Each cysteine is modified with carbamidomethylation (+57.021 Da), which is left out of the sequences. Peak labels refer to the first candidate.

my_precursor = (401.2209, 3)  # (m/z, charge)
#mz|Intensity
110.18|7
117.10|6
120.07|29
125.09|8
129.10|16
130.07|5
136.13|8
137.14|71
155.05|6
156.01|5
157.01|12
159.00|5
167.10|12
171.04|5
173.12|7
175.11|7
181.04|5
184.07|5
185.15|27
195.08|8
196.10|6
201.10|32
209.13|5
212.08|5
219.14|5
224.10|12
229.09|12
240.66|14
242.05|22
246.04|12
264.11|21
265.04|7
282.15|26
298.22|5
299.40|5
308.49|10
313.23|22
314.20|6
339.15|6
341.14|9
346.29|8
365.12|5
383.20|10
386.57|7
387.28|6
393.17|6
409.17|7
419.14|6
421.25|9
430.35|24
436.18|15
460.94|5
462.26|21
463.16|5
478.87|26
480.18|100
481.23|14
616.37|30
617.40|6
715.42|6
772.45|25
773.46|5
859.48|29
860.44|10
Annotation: 167.10 = y1-H2O, 185.15 = y1, 229.09 = b2-NH3, 240.66 = y4^2, 246.04 = b2, 264.11 = y2-H2O, 282.15 = y2, 383.20 = y3, 421.25 = y8-H2O^2, 430.35 = y8^2, 460.94 = b9^2, 462.26 = y4-H2O, 463.16 = y4-H2O M+1, 478.87 = y9^2, 480.18 = y4, 481.23 = y4 M+1, 616.37 = y5, 617.40 = y5 M+1, 715.42 = y6, 772.45 = y7, 773.46 = y7 M+1, 859.48 = y8, 860.44 = y8 M+1
Suggested sequence: MNPSGVK[+8.0142]PTPR[+10.0083] (99%)
Modifications: a heavy SILAC label on K7 and a heavy SILAC label on R11
Chemical formula: C38[13C]12H86N10[15N]6O15S
Precursor error: +0.4 ppm
Matched intensity: 51%
Backbone bonds with an ion: 9 of 10
Observed mass: 1200.641 Da
Order taken from the database: M1-N2

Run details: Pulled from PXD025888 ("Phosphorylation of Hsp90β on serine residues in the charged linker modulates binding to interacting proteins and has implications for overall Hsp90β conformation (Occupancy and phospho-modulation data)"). The biological source of the sample is Homo sapiens. Instrument | Orbitrap Fusion. Fragments were measured at unit resolution, so match them within 0.5 m/z.